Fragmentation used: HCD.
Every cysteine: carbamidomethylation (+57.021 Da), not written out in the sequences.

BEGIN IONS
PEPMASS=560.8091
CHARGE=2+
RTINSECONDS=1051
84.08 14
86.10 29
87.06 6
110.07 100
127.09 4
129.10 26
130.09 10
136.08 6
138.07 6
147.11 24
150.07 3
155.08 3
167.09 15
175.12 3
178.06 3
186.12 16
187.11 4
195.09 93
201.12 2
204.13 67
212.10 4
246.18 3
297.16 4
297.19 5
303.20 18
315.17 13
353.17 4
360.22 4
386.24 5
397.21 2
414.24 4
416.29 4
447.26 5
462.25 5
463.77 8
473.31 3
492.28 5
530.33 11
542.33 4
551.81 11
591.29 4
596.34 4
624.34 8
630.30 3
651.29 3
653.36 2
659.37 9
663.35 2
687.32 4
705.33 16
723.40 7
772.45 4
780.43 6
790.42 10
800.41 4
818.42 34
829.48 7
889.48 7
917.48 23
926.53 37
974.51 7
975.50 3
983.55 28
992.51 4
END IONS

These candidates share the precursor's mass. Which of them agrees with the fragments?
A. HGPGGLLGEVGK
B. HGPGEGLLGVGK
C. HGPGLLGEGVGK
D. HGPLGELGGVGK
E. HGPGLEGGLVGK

E, i.e. HGPGLEGGLVGK. The counts of b and y ions that match are 13 for A, 15 for B, 16 for C, 17 for D and 20 for E.

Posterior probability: 99%
Assigned peaks:
  147.11 y1 +K
  204.13 y2 +G
  303.20 y3 +V
  416.29 y4 +L
  473.31 y5 +G
  530.33 y6 +G
  659.37 y7 +E
  829.48 y9 +GL
  926.53 y10 +P
  463.77 y10(2+)
  983.55 y11 +G
  492.28 y11(2+)
  195.09 b2 +HG
  462.25 b5 +PGL
  591.29 b6 +E
  705.33 b8 +GG
  353.17 b8(2+)
  818.42 b9 +L
  917.48 b10 +V
  974.51 b11 +G
  129.10 y1-H2O
  130.09 y1-NH3
  186.12 y2-H2O
  187.11 y2-NH3
  630.30 b7-H2O
  687.32 b8-H2O
  800.41 b9-H2O
  167.09 a2
  790.42 a9
  889.48 a10
  551.81 parent-H2O(2+)
  127.09 int. GP-CO
  155.08 int. GP
  212.10 int. GPG
  397.21 int. PGLE
  84.08 imm. K-NH3
  86.10 imm. L/I
  110.07 imm. H